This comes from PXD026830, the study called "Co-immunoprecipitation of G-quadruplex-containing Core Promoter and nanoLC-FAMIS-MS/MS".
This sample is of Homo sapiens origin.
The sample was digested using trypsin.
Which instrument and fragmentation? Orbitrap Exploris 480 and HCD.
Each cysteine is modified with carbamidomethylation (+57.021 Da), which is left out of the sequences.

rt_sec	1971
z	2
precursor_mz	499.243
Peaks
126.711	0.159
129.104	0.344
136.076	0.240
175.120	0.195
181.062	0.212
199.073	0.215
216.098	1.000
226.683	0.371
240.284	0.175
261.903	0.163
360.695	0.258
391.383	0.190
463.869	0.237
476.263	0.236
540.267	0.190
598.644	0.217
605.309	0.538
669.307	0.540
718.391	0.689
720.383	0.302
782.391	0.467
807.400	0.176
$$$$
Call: SQIEAM[Oxidation]FR, very high
Molecular formula: C42H68N12O14S
Monoisotopic mass: 996.4699 Da
Explained intensity: 57%
Cleavages seen: 4 of 7
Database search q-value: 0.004
From protein: Unhealthy ribosome biogenesis protein 2 homolog (URB2, Q14146)
Protein positions: 235-242
Precursor neutral mass: 996.471 Da
Residues the ladder does not order: S1-Q2, A5-F7
Fragment matches:
ion	m/z
y1	175.12
y4	540.27
y5	669.31
y6	782.39
b2	216.10
y4-CH4SO	476.26
y5-CH4SO	605.31
y6-CH4SO	718.39
b2-NH3	199.07